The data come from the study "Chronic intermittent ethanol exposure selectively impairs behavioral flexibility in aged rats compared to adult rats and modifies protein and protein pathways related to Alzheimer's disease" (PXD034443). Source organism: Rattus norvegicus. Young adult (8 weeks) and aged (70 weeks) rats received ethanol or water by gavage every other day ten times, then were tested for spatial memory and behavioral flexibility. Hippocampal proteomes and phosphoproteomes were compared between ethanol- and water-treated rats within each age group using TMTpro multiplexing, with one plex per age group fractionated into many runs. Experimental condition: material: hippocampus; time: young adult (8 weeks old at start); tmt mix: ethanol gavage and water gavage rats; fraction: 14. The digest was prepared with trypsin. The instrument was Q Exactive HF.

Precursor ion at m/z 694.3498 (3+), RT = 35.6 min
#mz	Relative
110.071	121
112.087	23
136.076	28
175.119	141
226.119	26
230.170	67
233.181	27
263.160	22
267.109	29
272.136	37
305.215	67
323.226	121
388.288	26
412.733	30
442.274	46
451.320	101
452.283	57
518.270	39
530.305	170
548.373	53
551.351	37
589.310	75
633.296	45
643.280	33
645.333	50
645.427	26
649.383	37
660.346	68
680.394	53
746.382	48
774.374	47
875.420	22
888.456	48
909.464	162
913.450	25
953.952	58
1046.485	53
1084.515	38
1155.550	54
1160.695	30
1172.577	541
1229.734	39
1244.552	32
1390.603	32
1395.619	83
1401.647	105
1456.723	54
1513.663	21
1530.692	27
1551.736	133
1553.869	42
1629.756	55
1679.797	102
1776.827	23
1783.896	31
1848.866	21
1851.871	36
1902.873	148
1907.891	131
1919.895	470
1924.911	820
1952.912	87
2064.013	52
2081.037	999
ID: [TMTpro]-FVEGGDAGNREDQINR
Est. probability: 99%
Monoisotopic mass: 2080.0258 Da
Explained intensity: 47%
Bonds covered: 9 of 15
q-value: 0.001
Observed mass: 2080.028 Da
Cleavage: one end was not made by the enzyme
Order not fixed by the main ion series: G4-D6, A7-R10, I14-N15
Fragment assignments: {"175.119": "y1", "530.305": "y4", "645.333": "y5", "774.374": "y6", "1172.577": "y10", "1401.647": "y13", "1530.692": "y14", "1629.756": "y15", "452.283": "b1", "551.351": "b2", "680.394": "b3", "909.464": "b6", "1551.736": "b12", "1679.797": "b13", "272.136": "y2-17", "913.450": "y7-17", "1084.515": "y9-17", "1155.550": "y10-17", "1513.663": "y14-17", "2081.037": "precursor", "112.087": "immonium R-17", "305.215": "cleaved tag"}